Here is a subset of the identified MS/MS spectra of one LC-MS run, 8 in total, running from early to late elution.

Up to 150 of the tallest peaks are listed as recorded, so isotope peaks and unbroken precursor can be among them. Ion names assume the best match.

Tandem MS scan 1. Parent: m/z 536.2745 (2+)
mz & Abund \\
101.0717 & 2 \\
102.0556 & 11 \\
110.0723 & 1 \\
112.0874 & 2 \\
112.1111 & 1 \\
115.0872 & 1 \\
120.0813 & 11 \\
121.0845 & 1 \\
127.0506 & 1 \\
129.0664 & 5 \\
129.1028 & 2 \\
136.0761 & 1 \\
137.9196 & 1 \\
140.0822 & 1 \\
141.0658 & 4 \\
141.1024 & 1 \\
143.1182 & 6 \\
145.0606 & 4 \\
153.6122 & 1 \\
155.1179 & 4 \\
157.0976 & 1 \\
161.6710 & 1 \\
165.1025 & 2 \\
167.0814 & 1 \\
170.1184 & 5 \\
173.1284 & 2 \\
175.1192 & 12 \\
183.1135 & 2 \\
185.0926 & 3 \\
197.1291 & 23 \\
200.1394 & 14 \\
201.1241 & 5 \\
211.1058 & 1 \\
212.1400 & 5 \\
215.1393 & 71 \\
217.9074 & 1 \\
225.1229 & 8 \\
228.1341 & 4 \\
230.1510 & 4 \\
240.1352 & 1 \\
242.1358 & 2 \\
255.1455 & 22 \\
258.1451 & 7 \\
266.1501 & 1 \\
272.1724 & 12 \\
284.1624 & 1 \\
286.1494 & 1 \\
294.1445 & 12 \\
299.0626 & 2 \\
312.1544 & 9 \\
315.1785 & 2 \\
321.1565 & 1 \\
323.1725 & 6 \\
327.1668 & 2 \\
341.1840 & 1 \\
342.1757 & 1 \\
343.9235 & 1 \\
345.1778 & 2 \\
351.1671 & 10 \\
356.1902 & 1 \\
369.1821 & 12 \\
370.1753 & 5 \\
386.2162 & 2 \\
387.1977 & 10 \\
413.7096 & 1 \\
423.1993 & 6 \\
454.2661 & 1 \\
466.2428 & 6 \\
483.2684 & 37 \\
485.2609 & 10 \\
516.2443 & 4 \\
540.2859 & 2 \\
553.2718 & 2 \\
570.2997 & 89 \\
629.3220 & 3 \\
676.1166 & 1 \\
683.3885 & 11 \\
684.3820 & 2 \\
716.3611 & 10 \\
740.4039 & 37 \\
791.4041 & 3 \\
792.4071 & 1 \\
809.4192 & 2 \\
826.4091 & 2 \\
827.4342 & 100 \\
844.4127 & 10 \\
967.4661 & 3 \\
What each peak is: 175.1192 (y(1)), 387.1977 (y(3)), 516.2443 (y(4)), 629.3220 (y(5)), 716.3611 (y(6)), 844.4127 (y(7)), 228.1341 (b(2)), 356.1902 (b(3)), 369.1821 (y(3)-H2O), 370.1753 (y(3)-NH3), 826.4091 (y(7)-H2O), 413.7096 (y(7)-H2O^2+), 211.1058 (b(2)-NH3), 200.1394 (a(2)), 101.0717 (Q immonium), 102.0556 (E immonium), 112.0874 (R-NH3 immonium)
Assignment: NLQSIEPDR
Match confidence: 0.85
Lower-ranked matches: -
Elemental formula: C44H74N14O17 | Precursor error: -1.1 ppm | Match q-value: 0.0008 | Observed mass: 1070.534 Da
Probable co-eluting peptide: ELSGISPNPR [z=2] - 272.1724 (y(2)), 386.2162 (y(3)), 483.2684 (y(4)), 570.2997 (y(5)), 740.4039 (y(7)), 827.4342 (y(8))

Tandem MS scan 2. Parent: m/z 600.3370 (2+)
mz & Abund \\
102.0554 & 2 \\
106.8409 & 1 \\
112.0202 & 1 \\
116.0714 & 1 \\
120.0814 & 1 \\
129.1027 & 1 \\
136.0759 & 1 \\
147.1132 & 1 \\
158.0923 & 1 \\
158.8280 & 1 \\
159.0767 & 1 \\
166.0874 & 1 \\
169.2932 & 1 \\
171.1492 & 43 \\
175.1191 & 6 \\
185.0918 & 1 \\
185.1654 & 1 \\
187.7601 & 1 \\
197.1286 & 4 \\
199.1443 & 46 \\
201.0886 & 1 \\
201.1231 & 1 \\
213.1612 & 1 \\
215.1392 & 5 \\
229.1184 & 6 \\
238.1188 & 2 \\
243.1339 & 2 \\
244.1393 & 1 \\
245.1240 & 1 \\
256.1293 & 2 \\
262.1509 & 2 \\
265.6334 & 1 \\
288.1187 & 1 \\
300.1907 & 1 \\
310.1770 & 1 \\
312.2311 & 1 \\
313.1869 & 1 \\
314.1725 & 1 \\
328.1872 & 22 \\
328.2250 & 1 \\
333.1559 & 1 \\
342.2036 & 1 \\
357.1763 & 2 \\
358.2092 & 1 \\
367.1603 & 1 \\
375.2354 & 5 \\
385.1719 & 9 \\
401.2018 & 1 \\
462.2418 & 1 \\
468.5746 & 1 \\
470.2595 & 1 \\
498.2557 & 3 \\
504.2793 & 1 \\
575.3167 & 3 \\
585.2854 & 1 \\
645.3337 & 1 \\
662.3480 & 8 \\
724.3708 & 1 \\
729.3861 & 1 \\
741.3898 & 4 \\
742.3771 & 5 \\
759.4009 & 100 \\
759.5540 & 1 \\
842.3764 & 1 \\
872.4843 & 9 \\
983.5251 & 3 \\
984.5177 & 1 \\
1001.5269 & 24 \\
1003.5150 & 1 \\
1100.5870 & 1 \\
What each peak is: 175.1191 (y(1)), 262.1509 (y(2)), 375.2354 (y(3)), 504.2793 (y(4)), 575.3167 (y(5)), 662.3480 (y(6)), 759.4009 (y(7)), 872.4843 (y(8)), 1001.5269 (y(9)), 1100.5870 (y(10)), 199.1443 (b(2)), 328.1872 (b(3)), 158.0923 (y(1)-NH3), 244.1393 (y(2)-H2O), 245.1240 (y(2)-NH3), 358.2092 (y(3)-NH3), 741.3898 (y(7)-H2O), 742.3771 (y(7)-NH3), 983.5251 (y(9)-H2O), 310.1770 (b(3)-H2O), 171.1492 (a(2)), 300.1907 (a(3)), 159.0767 (int SA), 185.0918 (int PS), 201.0886 (int AE), 201.1231 (int IS), 215.1392 (int EI-CO), 229.1184 (int VE), 238.1188 (int PSA-H2O), 243.1339 (int EI), 256.1293 (int PSA), 288.1187 (int SAE), 314.1725 (int AEI), 342.2036 (int VEI), 385.1719 (int PSAE), 401.2018 (int SAEI), 498.2557 (int PSAEI), 585.2854 (int PSAEIS), 102.0554 (E immonium)
Assignment: VVEIPSAEISR
Match confidence: 0.99
Lower-ranked matches: -
Elemental formula: C52H90N14O18 | Precursor error: +3.1 ppm | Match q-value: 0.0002 | Observed mass: 1198.659 Da

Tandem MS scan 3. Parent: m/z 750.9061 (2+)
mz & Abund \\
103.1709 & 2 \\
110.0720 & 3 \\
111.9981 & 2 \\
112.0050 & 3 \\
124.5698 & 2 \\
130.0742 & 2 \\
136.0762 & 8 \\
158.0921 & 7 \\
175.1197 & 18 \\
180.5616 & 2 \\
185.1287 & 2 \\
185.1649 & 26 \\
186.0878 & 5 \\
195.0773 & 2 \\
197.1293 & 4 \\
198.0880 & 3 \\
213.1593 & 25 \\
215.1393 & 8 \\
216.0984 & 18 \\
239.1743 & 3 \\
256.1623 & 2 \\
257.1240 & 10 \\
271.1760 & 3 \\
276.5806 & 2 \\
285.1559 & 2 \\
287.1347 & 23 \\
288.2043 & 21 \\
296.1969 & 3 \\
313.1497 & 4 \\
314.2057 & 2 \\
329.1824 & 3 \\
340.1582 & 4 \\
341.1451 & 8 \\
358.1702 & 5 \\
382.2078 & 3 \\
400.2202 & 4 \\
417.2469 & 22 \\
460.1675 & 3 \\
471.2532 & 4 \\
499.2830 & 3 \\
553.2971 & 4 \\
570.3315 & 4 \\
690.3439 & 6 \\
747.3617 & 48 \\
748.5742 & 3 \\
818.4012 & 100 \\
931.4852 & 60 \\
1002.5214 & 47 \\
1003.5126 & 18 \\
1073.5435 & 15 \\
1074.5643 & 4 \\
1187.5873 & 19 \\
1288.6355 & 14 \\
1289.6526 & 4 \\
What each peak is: 175.1197 (y(1)), 288.2043 (y(2)), 417.2469 (y(3)), 690.3439 (y(6)), 747.3617 (y(7)), 818.4012 (y(8)), 931.4852 (y(9)), 1002.5214 (y(10)), 1073.5435 (y(11)), 1187.5873 (y(12)), 1288.6355 (y(13)), 213.1593 (b(2)), 314.2057 (b(3)), 499.2830 (b(5)), 570.3315 (b(6)), 158.0921 (y(1)-NH3), 271.1760 (y(2)-NH3), 400.2202 (y(3)-NH3), 296.1969 (b(3)-H2O), 553.2971 (b(6)-NH3), 185.1649 (a(2)), 185.1287 (int AI), 186.0878 (int NA), 197.1293 (int LT-H2O), 198.0880 (int TN-H2O), 215.1393 (int LT), 216.0984 (int TN), 257.1240 (int NAA), 287.1347 (int TNA), 329.1824 (int LTN), 358.1702 (int TNAA)
Assignment: VLTNAAIAGSADELR
Match confidence: 0.99
Lower-ranked matches: -
Elemental formula: C63H109N19O23 | Precursor error: +2.2 ppm | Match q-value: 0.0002 | Observed mass: 1499.798 Da

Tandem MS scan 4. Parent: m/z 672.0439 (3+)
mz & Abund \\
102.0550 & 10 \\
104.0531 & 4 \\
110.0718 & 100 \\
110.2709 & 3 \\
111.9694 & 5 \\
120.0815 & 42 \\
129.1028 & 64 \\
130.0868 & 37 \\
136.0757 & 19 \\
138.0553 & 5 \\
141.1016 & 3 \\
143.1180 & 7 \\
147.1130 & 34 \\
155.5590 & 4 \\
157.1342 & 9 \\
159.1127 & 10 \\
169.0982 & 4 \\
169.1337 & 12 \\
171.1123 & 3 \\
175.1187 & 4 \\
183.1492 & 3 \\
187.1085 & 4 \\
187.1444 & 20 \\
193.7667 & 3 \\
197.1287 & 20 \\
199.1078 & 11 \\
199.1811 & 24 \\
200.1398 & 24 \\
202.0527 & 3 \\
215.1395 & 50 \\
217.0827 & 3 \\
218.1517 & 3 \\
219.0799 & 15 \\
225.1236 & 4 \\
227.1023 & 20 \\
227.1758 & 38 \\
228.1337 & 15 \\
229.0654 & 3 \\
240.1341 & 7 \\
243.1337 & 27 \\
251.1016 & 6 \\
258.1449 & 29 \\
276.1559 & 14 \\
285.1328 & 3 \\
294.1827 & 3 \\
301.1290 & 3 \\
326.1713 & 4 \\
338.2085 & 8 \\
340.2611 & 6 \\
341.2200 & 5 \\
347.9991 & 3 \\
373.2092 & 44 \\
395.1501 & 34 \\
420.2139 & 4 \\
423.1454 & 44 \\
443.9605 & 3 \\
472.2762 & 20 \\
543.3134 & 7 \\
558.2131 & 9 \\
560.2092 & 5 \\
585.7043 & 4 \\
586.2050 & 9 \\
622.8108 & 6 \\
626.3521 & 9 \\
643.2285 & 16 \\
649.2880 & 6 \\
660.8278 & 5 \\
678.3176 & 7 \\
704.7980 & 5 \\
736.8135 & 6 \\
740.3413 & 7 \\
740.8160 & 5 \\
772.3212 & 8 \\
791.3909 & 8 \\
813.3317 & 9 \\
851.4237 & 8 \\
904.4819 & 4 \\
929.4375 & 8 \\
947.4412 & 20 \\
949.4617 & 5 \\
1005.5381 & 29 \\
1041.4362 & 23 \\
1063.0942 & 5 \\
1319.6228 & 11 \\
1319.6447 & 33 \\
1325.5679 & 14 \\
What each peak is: 147.1130 (y(1)), 276.1559 (y(2)), 373.2092 (y(3)), 187.1085 (y(3)^2+), 472.2762 (y(4)), 1319.6447 (y(11)), 243.1337 (b(2)), 129.1028 (y(1)-H2O), 130.0868 (y(1)-NH3), 258.1449 (y(2)-H2O), 225.1236 (b(2)-H2O), 338.2085 (b(3)-H2O), 102.0550 (a(1)), 215.1395 (a(2)), 326.1713 (int VPE), 340.2611 (int IIL), 136.0757 (Y immonium)
Assignment: EIILLLPEDKYQSVPEK
Match confidence: 0.90
Lower-ranked matches: -
Elemental formula: C93H152N20O29 | Precursor error: +3.2 ppm | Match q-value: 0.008 | Observed mass: 2013.110 Da

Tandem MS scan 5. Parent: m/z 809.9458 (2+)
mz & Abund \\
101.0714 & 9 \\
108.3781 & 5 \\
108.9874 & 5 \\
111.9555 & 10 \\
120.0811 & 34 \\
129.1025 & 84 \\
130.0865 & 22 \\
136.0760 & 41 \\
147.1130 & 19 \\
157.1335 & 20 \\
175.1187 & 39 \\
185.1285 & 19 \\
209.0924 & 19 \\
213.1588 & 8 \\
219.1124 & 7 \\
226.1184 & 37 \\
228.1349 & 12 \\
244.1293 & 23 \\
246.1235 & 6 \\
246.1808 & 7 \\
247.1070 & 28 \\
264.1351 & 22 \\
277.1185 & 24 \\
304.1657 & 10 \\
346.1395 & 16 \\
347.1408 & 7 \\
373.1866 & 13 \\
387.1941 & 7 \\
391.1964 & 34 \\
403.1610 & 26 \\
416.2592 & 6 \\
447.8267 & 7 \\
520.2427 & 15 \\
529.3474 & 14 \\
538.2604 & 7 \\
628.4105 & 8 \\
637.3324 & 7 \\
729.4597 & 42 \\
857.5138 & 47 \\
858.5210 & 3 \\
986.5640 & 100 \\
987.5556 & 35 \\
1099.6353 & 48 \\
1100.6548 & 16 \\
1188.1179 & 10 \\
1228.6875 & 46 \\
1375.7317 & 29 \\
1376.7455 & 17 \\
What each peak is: 175.1187 (y(1)), 416.2592 (y(4)), 529.3474 (y(5)), 628.4105 (y(6)), 729.4597 (y(7)), 857.5138 (y(8)), 986.5640 (y(9)), 1099.6353 (y(10)), 1228.6875 (y(11)), 1375.7317 (y(12)), 244.1293 (b(2)), 391.1964 (b(3)), 520.2427 (b(4)), 226.1184 (b(2)-H2O), 373.1866 (b(3)-H2O), 157.1335 (int LA-CO), 185.1285 (int LA), 213.1588 (int VL), 277.1185 (int FE), 101.0714 (Q immonium), 120.0811 (F immonium), 858.5210 (y(8) M+1), 1376.7455 (y(12) M+1)
Assignment: DKFEIEQTVLAAVR
Match confidence: 0.99
Lower-ranked matches: -
Elemental formula: C72H119N19O23 | Precursor error: +2.7 ppm | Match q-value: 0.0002 | Observed mass: 1617.877 Da

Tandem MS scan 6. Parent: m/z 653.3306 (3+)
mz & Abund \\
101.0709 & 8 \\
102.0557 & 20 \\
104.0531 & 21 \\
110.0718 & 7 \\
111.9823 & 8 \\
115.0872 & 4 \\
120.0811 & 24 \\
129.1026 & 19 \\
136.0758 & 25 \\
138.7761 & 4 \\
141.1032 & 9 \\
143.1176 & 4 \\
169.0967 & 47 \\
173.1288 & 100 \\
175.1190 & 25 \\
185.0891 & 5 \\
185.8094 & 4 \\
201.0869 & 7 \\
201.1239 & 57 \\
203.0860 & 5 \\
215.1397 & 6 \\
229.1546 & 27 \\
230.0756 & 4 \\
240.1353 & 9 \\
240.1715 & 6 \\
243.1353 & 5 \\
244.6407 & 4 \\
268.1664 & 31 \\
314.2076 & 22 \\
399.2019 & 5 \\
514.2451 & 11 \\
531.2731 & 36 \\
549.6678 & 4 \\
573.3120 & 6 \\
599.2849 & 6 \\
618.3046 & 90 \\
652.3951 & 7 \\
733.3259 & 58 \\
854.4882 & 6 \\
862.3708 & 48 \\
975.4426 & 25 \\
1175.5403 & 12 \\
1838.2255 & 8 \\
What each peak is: 175.1190 (y(1)), 531.2731 (y(4)), 618.3046 (y(5)), 733.3259 (y(6)), 862.3708 (y(7)), 1175.5403 (y(10)), 201.1239 (b(2)), 314.2076 (b(3)), 854.4882 (b(9)), 514.2451 (y(4)-NH3), 173.1288 (a(2)), 141.1032 (int AP-CO), 169.0967 (int AP), 201.0869 (int AE), 203.0860 (int MA), 215.1397 (int EL-CO), 240.1353 (int APA), 243.1353 (int EL), 268.1664 (int PAV), 599.2849 (int PAVMAE), 102.0557 (E immonium), 104.0531 (M immonium)
Assignment: TVIAPAVMAELEDSPC[Carbamidomethyl]VR
Match confidence: 0.99
Lower-ranked matches: -
Elemental formula: C83H140N22O28S2 | Precursor error: +2.6 ppm | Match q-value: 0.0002 | Observed mass: 1956.970 Da

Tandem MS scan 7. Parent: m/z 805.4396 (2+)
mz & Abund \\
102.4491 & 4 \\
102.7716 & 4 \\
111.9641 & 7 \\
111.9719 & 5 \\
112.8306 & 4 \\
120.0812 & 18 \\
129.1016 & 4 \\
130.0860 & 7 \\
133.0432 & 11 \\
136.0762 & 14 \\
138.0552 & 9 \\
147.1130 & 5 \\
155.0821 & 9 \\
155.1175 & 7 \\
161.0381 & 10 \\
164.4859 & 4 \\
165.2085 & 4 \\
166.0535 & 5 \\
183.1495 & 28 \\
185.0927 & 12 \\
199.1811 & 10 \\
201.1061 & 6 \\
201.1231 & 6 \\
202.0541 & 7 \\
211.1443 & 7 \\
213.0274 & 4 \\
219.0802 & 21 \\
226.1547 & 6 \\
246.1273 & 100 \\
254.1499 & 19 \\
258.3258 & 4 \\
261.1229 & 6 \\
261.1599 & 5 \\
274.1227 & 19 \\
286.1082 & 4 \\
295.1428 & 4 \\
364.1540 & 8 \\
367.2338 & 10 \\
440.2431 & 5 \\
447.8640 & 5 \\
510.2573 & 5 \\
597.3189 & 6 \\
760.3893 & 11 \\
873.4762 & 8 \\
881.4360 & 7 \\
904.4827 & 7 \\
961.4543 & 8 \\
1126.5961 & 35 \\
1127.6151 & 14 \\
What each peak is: 147.1130 (y(1)), 597.3189 (y(5)), 760.3893 (y(6)), 873.4762 (y(7)), 274.1227 (b(2)), 129.1016 (y(1)-H2O), 130.0860 (y(1)-NH3), 133.0432 (a(1)), 246.1273 (a(2)), 155.0821 (int PG), 183.1495 (int IP-CO), 201.1231 (int TV), 211.1443 (int IP), 254.1499 (int PGV), 367.2338 (int LPGV), 136.0762 (Y immonium)
Assignment: C[Carbamidomethyl]IPLPGVLYYSTVK
Match confidence: 0.90
Lower-ranked matches: -
Elemental formula: C76H120N16O20S | Precursor error: +3.8 ppm | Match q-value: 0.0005 | Observed mass: 1608.865 Da

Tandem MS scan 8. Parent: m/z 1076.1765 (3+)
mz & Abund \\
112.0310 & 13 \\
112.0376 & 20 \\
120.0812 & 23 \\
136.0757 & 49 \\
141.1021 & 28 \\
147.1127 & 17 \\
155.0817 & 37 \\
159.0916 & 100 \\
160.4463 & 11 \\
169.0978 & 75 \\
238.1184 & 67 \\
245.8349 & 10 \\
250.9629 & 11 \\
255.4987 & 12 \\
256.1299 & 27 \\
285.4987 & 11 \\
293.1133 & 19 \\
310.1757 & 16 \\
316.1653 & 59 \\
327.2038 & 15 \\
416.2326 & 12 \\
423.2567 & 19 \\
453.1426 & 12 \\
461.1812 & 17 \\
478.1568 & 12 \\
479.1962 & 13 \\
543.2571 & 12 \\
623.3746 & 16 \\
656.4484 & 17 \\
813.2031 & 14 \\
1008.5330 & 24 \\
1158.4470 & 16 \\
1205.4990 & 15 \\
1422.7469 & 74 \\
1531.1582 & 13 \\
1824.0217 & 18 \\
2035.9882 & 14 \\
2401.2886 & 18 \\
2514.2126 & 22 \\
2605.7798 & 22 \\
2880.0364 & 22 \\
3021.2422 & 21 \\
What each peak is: 147.1127 (y(1)), 310.1757 (y(2)), 423.2567 (y(3)), 623.3746 (y(5)), 1008.5330 (y(9)), 1422.7469 (y(13)), 293.1133 (b(2)), 479.1962 (b(3)), 1158.4470 (b(8)), 461.1812 (b(3)-H2O), 238.1184 (int PGT-H2O), 256.1299 (int PGT), 316.1653 (int PAF), 453.1426 (int C[Carbamidomethyl]YE), 543.2571 (int WIQD), 120.0812 (F immonium), 136.0757 (Y immonium), 159.0916 (W immonium)
Assignment: EYWIQDYC[Carbamidomethyl]YEPGTVPAFVAAQDTVLYK
Match confidence: 0.90
Lower-ranked matches: -
Elemental formula: C151H212N32O45S | Precursor error: +2.2 ppm | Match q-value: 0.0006 | Observed mass: 3225.508 Da

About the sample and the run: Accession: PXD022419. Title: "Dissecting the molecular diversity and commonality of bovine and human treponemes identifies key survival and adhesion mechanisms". The sample: organism: Treponema pedis; material: cell pellet. The protease used was trypsin. For these measurements the instrument was Q Exactive.